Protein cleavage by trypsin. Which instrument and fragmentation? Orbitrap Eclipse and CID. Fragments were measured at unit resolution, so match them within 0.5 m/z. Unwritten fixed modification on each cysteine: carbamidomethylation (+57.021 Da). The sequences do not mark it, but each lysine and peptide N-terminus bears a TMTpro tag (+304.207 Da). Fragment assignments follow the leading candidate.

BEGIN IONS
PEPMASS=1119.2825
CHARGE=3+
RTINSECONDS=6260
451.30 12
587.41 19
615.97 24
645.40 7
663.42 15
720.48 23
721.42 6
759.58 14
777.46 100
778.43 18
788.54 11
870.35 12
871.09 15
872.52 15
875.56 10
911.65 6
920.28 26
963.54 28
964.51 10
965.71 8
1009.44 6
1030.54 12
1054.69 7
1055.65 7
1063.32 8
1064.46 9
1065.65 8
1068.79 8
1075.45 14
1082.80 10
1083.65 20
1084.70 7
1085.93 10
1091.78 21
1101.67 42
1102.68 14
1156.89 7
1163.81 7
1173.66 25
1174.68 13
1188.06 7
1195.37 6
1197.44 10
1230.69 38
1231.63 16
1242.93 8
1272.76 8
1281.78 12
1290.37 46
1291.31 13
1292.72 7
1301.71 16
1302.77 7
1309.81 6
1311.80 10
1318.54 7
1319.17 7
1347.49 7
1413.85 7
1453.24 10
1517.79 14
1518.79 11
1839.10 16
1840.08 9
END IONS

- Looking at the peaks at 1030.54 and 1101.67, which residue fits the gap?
  The two peaks differ by 71.13; this matches alanine (A), residue mass 71.04.

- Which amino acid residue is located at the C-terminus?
  K, lysine.

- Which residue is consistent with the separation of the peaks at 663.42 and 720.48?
  With a residue mass of 57.02, glycine (G) matches the gap of 57.06.

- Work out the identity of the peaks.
  y1 451.30 | y8²⁺ 587.41 | y9²⁺ 615.97 | y3 663.42 | y4 720.48 | y4 M+1 721.42 | b5 or y12²⁺ 759.58 | y5 777.46 | y5 M+1 778.43 | b14²⁺ 870.35 | b6 872.52 | b15²⁺ 920.28 | y6 963.54 | y6 M+1 964.51 | b8 1030.54 | b18-H2O²⁺ 1054.69 | b9-H2O 1083.65 | b9 1101.67 | b9 M+1 1102.68 | y19²⁺ 1163.81 | y8 1173.66 | y8 M+1 1174.68 | b21²⁺ 1197.44 | y9 1230.69 | y9 M+1 1231.63 | y21²⁺ 1242.93 | b22²⁺ 1290.37 | y10 1301.71 | y10 M+1 1302.77 | b23-H2O²⁺ 1309.81 | b11 1311.80 | y11-NH3 1413.85 | b26²⁺ 1453.24 | y12 1517.79 | y12 M+1 1518.79 | b15 1839.10 | b15 M+1 1840.08

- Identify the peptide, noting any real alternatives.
  VQLGGLGTAPLNQWVSEAGPLWGGPDK
Match confidence: 0.99
Other contenders: none found

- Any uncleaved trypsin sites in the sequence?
  Zero.